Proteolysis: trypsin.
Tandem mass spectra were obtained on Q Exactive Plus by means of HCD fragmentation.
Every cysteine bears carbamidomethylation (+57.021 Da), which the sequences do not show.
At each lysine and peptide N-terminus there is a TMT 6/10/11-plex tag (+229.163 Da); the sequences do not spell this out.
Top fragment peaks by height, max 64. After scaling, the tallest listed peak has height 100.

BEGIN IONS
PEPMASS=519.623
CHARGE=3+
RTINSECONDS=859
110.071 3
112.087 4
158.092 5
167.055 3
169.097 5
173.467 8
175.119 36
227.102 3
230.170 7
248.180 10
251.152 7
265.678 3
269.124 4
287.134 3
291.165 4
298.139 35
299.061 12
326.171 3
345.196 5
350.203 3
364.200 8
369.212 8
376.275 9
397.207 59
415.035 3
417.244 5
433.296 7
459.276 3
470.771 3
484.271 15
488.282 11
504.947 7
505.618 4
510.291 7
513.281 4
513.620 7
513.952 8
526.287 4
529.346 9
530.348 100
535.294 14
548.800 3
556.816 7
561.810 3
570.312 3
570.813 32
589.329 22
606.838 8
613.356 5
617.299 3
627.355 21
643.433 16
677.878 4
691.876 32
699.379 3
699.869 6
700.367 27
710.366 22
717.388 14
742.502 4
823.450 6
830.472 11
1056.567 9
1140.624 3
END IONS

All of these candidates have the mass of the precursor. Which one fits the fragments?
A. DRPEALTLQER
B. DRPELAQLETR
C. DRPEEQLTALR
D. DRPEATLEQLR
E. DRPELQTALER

E

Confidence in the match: 0.99
Marked peaks: y1 at 175.12; b8^2+ at 570.81; b10^2+ at 691.88; y6-NH3 at 700.37; b4-NH3 at 710.37; y5 at 589.33; b9^2+ at 627.36; b2-NH3 at 484.27; y6 at 717.39; b7^2+ at 535.29; y4 at 488.28; y7 at 830.47; y9 at 1056.57; y10^2+ at 606.84; b4^2+ at 364.20; p-NH3^3+ at 513.95; b2^2+ at 251.15; p-H2O^3+ at 513.62; whole tag at 230.17; b5-NH3 at 823.45; b1 at 345.20; y1-NH3 at 158.09; y3 at 417.24; b7-H2O^2+ at 526.29; imm R-NH3 at 112.09; b3-NH3^2+ at 291.17; internal PE at 227.10; b8-H2O^2+ at 561.81; y2-NH3 at 287.13; b8 at 1140.62; y6-H2O at 699.38